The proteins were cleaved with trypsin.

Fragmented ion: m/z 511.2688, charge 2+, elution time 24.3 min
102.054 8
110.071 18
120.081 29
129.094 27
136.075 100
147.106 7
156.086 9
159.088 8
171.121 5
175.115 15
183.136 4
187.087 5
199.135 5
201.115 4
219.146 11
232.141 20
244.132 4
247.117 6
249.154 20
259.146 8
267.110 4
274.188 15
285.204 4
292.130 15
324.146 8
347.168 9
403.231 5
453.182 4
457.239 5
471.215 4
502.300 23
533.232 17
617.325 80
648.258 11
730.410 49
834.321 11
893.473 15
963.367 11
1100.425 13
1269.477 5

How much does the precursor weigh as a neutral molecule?
From (m/z − 1.00728) × 2 we get 1020.523 Da.

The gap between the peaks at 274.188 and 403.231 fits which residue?
The distance between the peaks is 129.043, which fits the residue mass of glutamate (E), 129.043.

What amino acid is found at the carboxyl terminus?
R, arginine.

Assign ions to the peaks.
y2: 274.188
y3: 403.231
y4: 502.300
y5: 617.325
y6: 730.410
y7: 893.473
b3: 292.130
immonium E: 102.054
immonium Y: 136.075

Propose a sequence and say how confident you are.
GAYIDVEVR - 0.99

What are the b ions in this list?
b3.

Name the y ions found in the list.
y2, y3, y4, y5, y6 and y7.

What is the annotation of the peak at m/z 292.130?
Ion: b3. m/z: 292.130. Corresponds to the first 3 residues (GAY), charge 1+.

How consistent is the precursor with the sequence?
The calculated m/z is 511.2693, so the error is -0.9 ppm.